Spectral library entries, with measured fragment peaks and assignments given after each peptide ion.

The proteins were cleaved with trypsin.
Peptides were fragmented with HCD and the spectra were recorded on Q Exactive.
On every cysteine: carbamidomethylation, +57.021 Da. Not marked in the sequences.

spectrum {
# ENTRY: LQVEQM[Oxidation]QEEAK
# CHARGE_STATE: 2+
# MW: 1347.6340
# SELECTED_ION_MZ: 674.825
| m/z | intensidad | asignación |
| --- | --- | --- |
| 102.055 | 7 | Imm-E |
| 110.072 | 6 |  |
| 129.103 | 10 | y1-H2O |
| 130.086 | 6 | y1-NH3 |
| 131.118 | 24 |  |
| 147.113 | 15 | y1 |
| 157.097 | 5 |  |
| 159.077 | 15 |  |
| 175.119 | 12 |  |
| 185.092 | 16 |  |
| 186.124 | 6 |  |
| 187.071 | 8 |  |
| 187.108 | 100 |  |
| 197.129 | 3 |  |
| 201.124 | 12 | y2-NH3 |
| 218.150 | 6 | y2 |
| 225.124 | 14 | b2-NH3 |
| 228.134 | 5 |  |
| 229.120 | 3 |  |
| 232.140 | 9 |  |
| 242.150 | 51 | b2 |
| 243.133 | 7 |  |
| 258.110 | 5 |  |
| 268.129 | 3 |  |
| 270.109 | 7 |  |
| 272.161 | 3 |  |
| 274.140 | 90 |  |
| 288.119 | 80 |  |
| 300.156 | 21 |  |
| 312.119 | 6 |  |
| 312.157 | 6 |  |
| 314.136 | 5 |  |
| 330.129 | 14 |  |
| 339.167 | 9 |  |
| 340.114 | 17 |  |
| 341.220 | 6 | b3 |
| 355.200 | 5 |  |
| 357.136 | 27 |  |
| 357.188 | 15 |  |
| 358.181 | 16 |  |
| 373.209 | 15 |  |
| 375.152 | 40 |  |
| 401.205 | 20 |  |
| 415.174 | 12 |  |
| 425.206 | 6 |  |
| 428.214 | 16 |  |
| 429.217 | 31 |  |
| 442.230 | 7 |  |
| 443.214 | 10 |  |
| 452.215 | 15 |  |
| 460.240 | 19 |  |
| 461.235 | 7 |  |
| 470.224 | 31 |  |
| 488.236 | 65 |  |
| 528.268 | 8 |  |
| 609.280 | 7 | y10-H2O²⁺ |
| 656.341 | 15 |  |
| 657.328 | 14 |  |
| 751.329 | 9 | y6 |
| 879.385 | 10 | y7 |
| 944.438 | 8 | y8-CH4SO |
| 1008.430 | 21 | y8 |
| 1043.500 | 17 | y9-CH4SO |
| 1107.501 | 28 | y9 |
}
Certainty: secure, 99%

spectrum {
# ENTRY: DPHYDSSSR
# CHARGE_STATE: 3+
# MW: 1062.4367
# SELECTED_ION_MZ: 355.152
| m/z | intensidad | asignación |
| --- | --- | --- |
| 102.056 | 2 |  |
| 110.072 | 100 | Imm-H |
| 112.088 | 3 | Imm-R-NH3 |
| 115.087 | 3 |  |
| 116.071 | 2 |  |
| 120.081 | 2 |  |
| 129.103 | 7 |  |
| 130.087 | 4 |  |
| 136.076 | 11 | Imm-Y |
| 138.066 | 3 |  |
| 141.102 | 2 |  |
| 147.113 | 5 |  |
| 156.077 | 2 |  |
| 157.097 | 4 |  |
| 158.092 | 6 | y1-NH3 |
| 166.062 | 3 |  |
| 167.093 | 4 |  |
| 175.119 | 26 | y1 |
| 181.097 | 2 |  |
| 183.092 | 4 |  |
| 183.149 | 2 |  |
| 185.092 | 3 | a2 |
| 192.111 | 2 |  |
| 193.098 | 1 |  |
| 195.088 | 13 |  |
| 199.087 | 2 |  |
| 211.144 | 2 |  |
| 226.098 | 5 |  |
| 235.120 | 7 |  |
| 246.155 | 1 |  |
| 248.161 | 2 |  |
| 262.152 | 11 | y2 |
| 285.010 | 6 |  |
| 289.145 | 1 |  |
| 298.152 | 25 |  |
| 304.162 | 2 |  |
| 306.120 | 6 |  |
| 310.138 | 3 |  |
| 324.131 | 8 |  |
| 337.166 | 6 |  |
| 345.688 | 3 |  |
| 346.186 | 7 |  |
| 349.183 | 10 | y3 |
| 350.146 | 2 | b3 |
| 366.180 | 2 |  |
| 368.230 | 6 |  |
| 375.199 | 2 |  |
| 383.215 | 8 |  |
| 385.257 | 20 |  |
| 419.209 | 2 |  |
| 421.183 | 3 |  |
| 436.215 | 5 | y4 |
| 449.235 | 2 |  |
| 496.289 | 2 |  |
| 498.247 | 10 |  |
| 513.212 | 3 | b4 |
| 514.299 | 7 |  |
| 524.230 | 2 |  |
| 525.241 | 2 |  |
| 534.268 | 3 |  |
| 538.264 | 2 |  |
| 571.321 | 60 |  |
| 595.295 | 11 |  |
| 714.305 | 3 | y6 |
}
Certainty: secure, 99%

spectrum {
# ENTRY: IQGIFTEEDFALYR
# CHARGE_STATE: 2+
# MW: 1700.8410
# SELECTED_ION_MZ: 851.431
| m/z | intensidad | asignación |
| --- | --- | --- |
| 120.081 | 18 | Imm-F |
| 131.118 | 28 |  |
| 156.078 | 15 |  |
| 169.098 | 10 |  |
| 175.120 | 12 | y1 |
| 183.150 | 11 |  |
| 185.165 | 22 |  |
| 186.087 | 11 |  |
| 186.124 | 60 |  |
| 211.144 | 15 |  |
| 213.160 | 11 |  |
| 214.119 | 66 |  |
| 225.124 | 15 | b2-NH3 |
| 235.119 | 25 |  |
| 242.150 | 57 | b2 |
| 253.130 | 95 |  |
| 272.125 | 15 |  |
| 283.141 | 14 |  |
| 285.156 | 44 |  |
| 299.172 | 100 | b3 |
| 356.192 | 20 |  |
| 361.186 | 10 |  |
| 368.229 | 10 |  |
| 384.262 | 22 | a4 |
| 396.225 | 20 |  |
| 404.250 | 10 |  |
| 412.260 | 11 | b4 |
| 485.236 | 28 |  |
| 495.293 | 16 |  |
| 598.321 | 11 |  |
| 669.367 | 35 | y5 |
| 678.287 | 10 |  |
| 688.368 | 11 |  |
| 693.325 | 17 |  |
| 694.345 | 11 |  |
| 729.346 | 10 |  |
| 785.884 | 10 | y13-H2O²⁺ |
| 786.377 | 12 | y13-NH3²⁺ |
| 806.410 | 20 |  |
| 807.429 | 12 |  |
| 842.424 | 16 | precursor-H2O²⁺ |
| 913.444 | 19 | y7 |
| 917.441 | 9 |  |
| 934.466 | 28 |  |
| 936.471 | 11 |  |
| 1007.522 | 13 |  |
| 1033.537 | 40 |  |
| 1042.487 | 24 | y8 |
| 1094.549 | 36 |  |
| 1104.570 | 53 |  |
| 1143.532 | 50 | y9 |
| 1207.639 | 11 |  |
| 1217.654 | 28 |  |
| 1290.602 | 91 | y10 |
| 1292.591 | 16 |  |
| 1346.708 | 15 |  |
| 1347.686 | 14 |  |
| 1403.687 | 11 | y11 |
| 1417.745 | 20 |  |
| 1418.726 | 15 |  |
| 1460.713 | 66 | y12 |
| 1488.786 | 17 |  |
| 1489.781 | 19 |  |
| 1490.750 | 12 |  |
}
Certainty: secure, 99%

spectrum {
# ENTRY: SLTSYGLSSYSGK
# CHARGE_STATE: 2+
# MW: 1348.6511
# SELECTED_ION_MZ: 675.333
| m/z | intensidad | asignación |
| --- | --- | --- |
| 110.071 | 14 |  |
| 120.081 | 27 |  |
| 129.103 | 31 | y1-H2O |
| 130.086 | 11 | y1-NH3 |
| 136.076 | 40 | Imm-Y |
| 143.118 | 11 |  |
| 147.113 | 19 | y1 |
| 168.832 | 23 |  |
| 168.851 | 25 |  |
| 171.076 | 11 |  |
| 173.129 | 99 | a2 |
| 175.119 | 45 |  |
| 185.165 | 35 |  |
| 186.123 | 15 | y2-H2O |
| 189.086 | 11 |  |
| 199.181 | 70 |  |
| 201.124 | 55 | b2 |
| 204.134 | 11 | y2 |
| 213.158 | 11 |  |
| 215.138 | 18 |  |
| 227.176 | 57 |  |
| 232.141 | 58 |  |
| 233.141 | 16 |  |
| 260.196 | 10 |  |
| 284.159 | 12 | b3-H2O |
| 291.165 | 13 | y3 |
| 299.132 | 11 |  |
| 302.169 | 15 | b3 |
| 347.228 | 18 |  |
| 348.233 | 22 |  |
| 374.241 | 14 |  |
| 397.243 | 14 |  |
| 398.249 | 23 |  |
| 412.215 | 14 |  |
| 454.229 | 10 | y4 |
| 461.312 | 14 |  |
| 487.755 | 17 |  |
| 561.293 | 42 |  |
| 561.795 | 100 |  |
| 590.293 | 11 |  |
| 618.340 | 26 |  |
| 628.293 | 31 | y6 |
| 631.344 | 12 |  |
| 657.356 | 32 |  |
| 658.359 | 32 |  |
| 717.346 | 14 |  |
| 718.359 | 26 |  |
| 719.353 | 17 |  |
| 741.372 | 10 | y7 |
| 798.401 | 66 | y8 |
| 902.451 | 15 |  |
| 903.473 | 41 |  |
| 904.474 | 45 |  |
| 961.468 | 36 | y9 |
| 973.486 | 11 |  |
| 974.509 | 26 |  |
| 975.510 | 39 |  |
| 1048.502 | 29 | y10 |
| 1049.487 | 13 |  |
| 1117.597 | 15 |  |
| 1121.593 | 29 |  |
| 1122.583 | 88 |  |
| 1123.570 | 16 |  |
| 1149.546 | 38 | y11 |
}
Certainty: secure, 99%

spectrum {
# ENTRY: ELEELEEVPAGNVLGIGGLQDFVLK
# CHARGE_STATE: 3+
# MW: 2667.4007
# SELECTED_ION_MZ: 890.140
| m/z | intensidad | asignación |
| --- | --- | --- |
| 101.071 | 3 | Imm-Q |
| 120.081 | 3 | Imm-F |
| 136.076 | 3 |  |
| 147.113 | 3 | y1 |
| 169.134 | 42 |  |
| 183.149 | 15 |  |
| 197.129 | 61 |  |
| 205.119 | 4 |  |
| 211.144 | 8 |  |
| 215.139 | 3 | a2 |
| 229.119 | 3 |  |
| 242.150 | 4 |  |
| 243.133 | 3 | b2 |
| 259.092 | 4 |  |
| 260.198 | 3 | y2 |
| 284.161 | 6 |  |
| 302.171 | 100 |  |
| 308.198 | 4 |  |
| 340.161 | 8 |  |
| 354.166 | 3 | b3-H2O |
| 357.176 | 3 |  |
| 372.178 | 5 | b3 |
| 407.266 | 5 |  |
| 439.231 | 6 |  |
| 483.208 | 3 | b4-H2O |
| 501.217 | 4 | b4 |
| 512.310 | 15 |  |
| 513.762 | 4 |  |
| 522.257 | 5 |  |
| 570.305 | 7 |  |
| 592.309 | 3 |  |
| 635.347 | 4 |  |
| 682.862 | 3 |  |
| 683.354 | 3 |  |
| 748.421 | 7 |  |
| 749.435 | 4 |  |
| 766.400 | 3 |  |
| 798.404 | 6 |  |
| 845.439 | 3 |  |
| 849.487 | 3 | y17²⁺ |
| 863.451 | 7 |  |
| 872.389 | 6 | b7 |
| 911.488 | 8 |  |
| 919.526 | 6 | y8 |
| 971.459 | 8 | b8 |
| 976.546 | 21 | y9 |
| 987.549 | 3 |  |
| 1007.545 | 6 |  |
| 1008.534 | 3 |  |
| 1026.516 | 23 |  |
| 1089.636 | 3 | y10 |
| 1104.594 | 8 |  |
| 1119.588 | 3 |  |
| 1139.601 | 14 |  |
| 1146.657 | 14 | y11 |
| 1156.643 | 5 |  |
| 1239.672 | 5 |  |
| 1249.650 | 5 |  |
| 1259.741 | 7 | y12 |
| 1267.660 | 46 |  |
| 1449.802 | 3 |  |
| 1477.796 | 21 |  |
| 1479.772 | 3 |  |
| 1494.827 | 3 |  |
}
Certainty: secure, 98%